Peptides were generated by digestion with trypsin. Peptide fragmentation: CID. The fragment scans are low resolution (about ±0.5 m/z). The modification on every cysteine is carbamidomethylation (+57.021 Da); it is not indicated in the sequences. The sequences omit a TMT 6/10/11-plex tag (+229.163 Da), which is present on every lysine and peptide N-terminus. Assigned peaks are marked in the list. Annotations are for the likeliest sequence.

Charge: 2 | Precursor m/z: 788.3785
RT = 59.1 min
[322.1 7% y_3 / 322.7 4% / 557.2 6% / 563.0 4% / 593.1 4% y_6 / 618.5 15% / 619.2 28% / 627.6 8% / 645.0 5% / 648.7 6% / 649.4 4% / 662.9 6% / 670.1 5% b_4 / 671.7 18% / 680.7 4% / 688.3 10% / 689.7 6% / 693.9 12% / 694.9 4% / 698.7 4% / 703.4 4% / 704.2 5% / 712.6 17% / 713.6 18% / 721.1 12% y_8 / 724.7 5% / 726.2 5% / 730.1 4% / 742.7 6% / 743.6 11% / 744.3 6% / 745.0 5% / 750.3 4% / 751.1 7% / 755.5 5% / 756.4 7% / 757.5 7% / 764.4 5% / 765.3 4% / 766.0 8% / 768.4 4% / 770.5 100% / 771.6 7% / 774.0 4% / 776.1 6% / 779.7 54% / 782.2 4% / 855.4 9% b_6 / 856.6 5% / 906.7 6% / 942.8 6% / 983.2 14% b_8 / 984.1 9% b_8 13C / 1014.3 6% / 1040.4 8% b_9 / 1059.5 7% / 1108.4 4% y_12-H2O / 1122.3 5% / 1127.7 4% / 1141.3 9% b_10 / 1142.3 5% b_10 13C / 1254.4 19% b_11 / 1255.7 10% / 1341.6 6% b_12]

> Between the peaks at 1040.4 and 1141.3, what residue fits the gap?
The spacing of 100.9 matches threonine (T), whose residue mass is 101.0.

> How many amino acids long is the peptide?
Residues: 14.

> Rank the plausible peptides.
GYGYGQGAGTLSTD
Chance of being right: 0.99
Alternatives: nothing close